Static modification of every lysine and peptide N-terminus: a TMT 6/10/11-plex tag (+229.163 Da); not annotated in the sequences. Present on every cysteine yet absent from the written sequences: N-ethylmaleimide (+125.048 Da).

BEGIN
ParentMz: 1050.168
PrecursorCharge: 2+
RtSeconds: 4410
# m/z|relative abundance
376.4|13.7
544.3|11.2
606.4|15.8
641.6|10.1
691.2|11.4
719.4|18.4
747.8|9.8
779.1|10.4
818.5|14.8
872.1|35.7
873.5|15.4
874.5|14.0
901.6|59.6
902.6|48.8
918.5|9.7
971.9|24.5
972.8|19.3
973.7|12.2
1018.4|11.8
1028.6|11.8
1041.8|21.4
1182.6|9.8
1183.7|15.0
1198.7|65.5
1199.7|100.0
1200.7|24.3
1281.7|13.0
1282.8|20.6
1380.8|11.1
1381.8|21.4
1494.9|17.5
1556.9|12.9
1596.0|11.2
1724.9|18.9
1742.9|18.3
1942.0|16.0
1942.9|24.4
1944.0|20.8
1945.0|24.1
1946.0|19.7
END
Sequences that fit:
- QWKPALVVLTEK (99%)
PTMs: only the fixed ones; Elemental formula: C91[13C]12H170N19[15N]3O23; Calculated monoisotopic mass: 2098.3123 Da; Matched intensity: 31%; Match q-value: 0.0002; Protein match: Beta-1-syntrophin (Sntb1, Q99L88); Protein's organism: Mus musculus
Ion assignments:
- y1, 376.4
- b2, 544.3
- y3, 606.4
- b7²⁺, 641.6
- b8²⁺, 691.2
- y4, 719.4
- y5, 818.5
- a3, 873.5
- b3, 901.6
- b6, 1182.6
- y9, 1198.7
- b7, 1281.7
- b8, 1380.8

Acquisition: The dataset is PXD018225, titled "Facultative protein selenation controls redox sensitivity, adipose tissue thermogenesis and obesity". This one is from Mus musculus. Protease: trypsin. Peptides were fragmented with CID and the spectra were recorded on LTQ Orbitrap Velos. Fragment masses are of low resolution, good to about 0.5 m/z.